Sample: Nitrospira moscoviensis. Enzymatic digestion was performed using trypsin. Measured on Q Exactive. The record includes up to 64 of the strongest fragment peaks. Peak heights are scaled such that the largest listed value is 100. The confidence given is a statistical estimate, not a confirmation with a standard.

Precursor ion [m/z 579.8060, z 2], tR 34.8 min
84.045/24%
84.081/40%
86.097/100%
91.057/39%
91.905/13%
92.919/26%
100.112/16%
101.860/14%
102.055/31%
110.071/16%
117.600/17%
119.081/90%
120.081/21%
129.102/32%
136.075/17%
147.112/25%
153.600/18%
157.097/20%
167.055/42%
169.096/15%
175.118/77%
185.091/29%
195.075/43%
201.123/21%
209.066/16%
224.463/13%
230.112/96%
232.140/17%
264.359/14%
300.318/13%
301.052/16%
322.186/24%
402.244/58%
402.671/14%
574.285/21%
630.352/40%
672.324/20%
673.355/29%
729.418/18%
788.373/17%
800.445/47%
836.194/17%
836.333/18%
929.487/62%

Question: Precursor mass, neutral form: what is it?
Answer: Take the m/z, subtract 1.00728, multiply what remains by 2, and you get 1157.597 Da.

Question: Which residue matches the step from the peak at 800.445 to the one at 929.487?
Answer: The gap equals 129.042 and corresponds to glutamate (E), which has a residue mass of 129.043.

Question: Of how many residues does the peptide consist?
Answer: 11 amino acid residues.

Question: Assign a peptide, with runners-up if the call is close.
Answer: TQEAVIDAVGR
Conf.: 99%

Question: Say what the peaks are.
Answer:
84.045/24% [imm(E-H2O)]
84.081/40% [n/a]
86.097/100% [imm(L/I)]
91.057/39% [n/a]
91.905/13% [n/a]
92.919/26% [n/a]
100.112/16% [n/a]
101.860/14% [n/a]
102.055/31% [imm(E)]
110.071/16% [n/a]
117.600/17% [n/a]
119.081/90% [n/a]
120.081/21% [n/a]
129.102/32% [n/a]
136.075/17% [n/a]
147.112/25% [n/a]
153.600/18% [n/a]
157.097/20% [n/a]
167.055/42% [n/a]
169.096/15% [n/a]
175.118/77% [y1]
185.091/29% [n/a]
195.075/43% [n/a]
201.123/21% [n/a]
209.066/16% [n/a]
224.463/13% [n/a]
230.112/96% [b2]
232.140/17% [y2]
264.359/14% [n/a]
300.318/13% [n/a]
301.052/16% [n/a]
322.186/24% [n/a]
402.244/58% [y4]
402.671/14% [n/a]
574.285/21% [n/a]
630.352/40% [y6]
672.324/20% [n/a]
673.355/29% [n/a]
729.418/18% [y7]
788.373/17% [n/a]
800.445/47% [y8]
836.194/17% [n/a]
836.333/18% [n/a]
929.487/62% [y9]

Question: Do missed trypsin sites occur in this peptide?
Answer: No.

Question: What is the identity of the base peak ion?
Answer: It is imm(L/I) at m/z 86.097: the immonium ion of leucine or isoleucine.